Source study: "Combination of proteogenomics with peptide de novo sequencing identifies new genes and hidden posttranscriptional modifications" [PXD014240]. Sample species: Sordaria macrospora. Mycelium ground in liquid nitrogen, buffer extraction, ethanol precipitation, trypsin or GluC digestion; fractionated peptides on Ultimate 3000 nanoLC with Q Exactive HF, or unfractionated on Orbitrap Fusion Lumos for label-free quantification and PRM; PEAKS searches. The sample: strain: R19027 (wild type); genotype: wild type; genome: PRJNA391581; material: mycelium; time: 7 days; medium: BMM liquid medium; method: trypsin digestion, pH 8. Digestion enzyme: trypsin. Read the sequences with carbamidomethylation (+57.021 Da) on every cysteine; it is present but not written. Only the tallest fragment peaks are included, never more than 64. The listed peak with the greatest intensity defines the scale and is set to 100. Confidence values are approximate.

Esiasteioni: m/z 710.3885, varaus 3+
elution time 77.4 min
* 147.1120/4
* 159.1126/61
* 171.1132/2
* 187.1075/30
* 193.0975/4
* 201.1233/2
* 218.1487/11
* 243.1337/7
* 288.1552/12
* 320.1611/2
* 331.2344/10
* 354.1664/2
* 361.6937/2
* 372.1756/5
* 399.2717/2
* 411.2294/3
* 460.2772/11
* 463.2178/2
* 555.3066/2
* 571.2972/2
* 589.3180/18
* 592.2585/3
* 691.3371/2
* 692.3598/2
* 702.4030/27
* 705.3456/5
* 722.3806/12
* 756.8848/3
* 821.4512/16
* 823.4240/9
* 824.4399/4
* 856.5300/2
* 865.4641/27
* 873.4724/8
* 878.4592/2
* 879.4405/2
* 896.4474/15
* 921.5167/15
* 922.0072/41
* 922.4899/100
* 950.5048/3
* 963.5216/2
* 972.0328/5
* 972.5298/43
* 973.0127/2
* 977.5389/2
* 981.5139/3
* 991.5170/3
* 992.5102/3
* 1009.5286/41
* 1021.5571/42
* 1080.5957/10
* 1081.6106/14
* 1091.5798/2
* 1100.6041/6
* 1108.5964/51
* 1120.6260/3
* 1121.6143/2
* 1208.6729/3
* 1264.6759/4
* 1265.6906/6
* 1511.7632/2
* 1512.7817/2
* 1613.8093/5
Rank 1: SVTPPREELVVGYLEEIAK - very high, 99%
Molecular formula: C96H157N23O31 | Calculated mass: 2128.1416 Da | From protein: DUF292-domain-containing protein (SMACR_01828, A0A8S9A2Z4) | Position in protein: 151-169 | Organism: Sordaria macrospora
Fragment assignments: 922.4899 (y8), 159.1126 (a2), 1108.5964 (b10), 1021.5571 (y9), 1009.5286 (b9), 187.1075 (b2), 865.4641 (y7), 702.4030 (y6), 589.3180 (y5), 896.4474 (b8), 722.3806 (int(PPREEL)), 288.1552 (b3), 460.2772 (y4), 218.1487 (y2), 331.2344 (y3), 243.1337 (int(EL)), 372.1756 (int(EEL)), 972.0328 (y17^2), 147.1120 (y1), 824.4399 (y14^2), 1264.6759 (b12), 992.5102 (b9-NH3), 1120.6260 (y10), 991.5170 (b9-H2O), 201.1233 (y2-NH3), 1091.5798 (b10-NH3), 963.5216 (y17-NH3^2), 463.2178 (int(GYLE)), 354.1664 (int(EEL-H2O)), 320.1611 (int(VGY))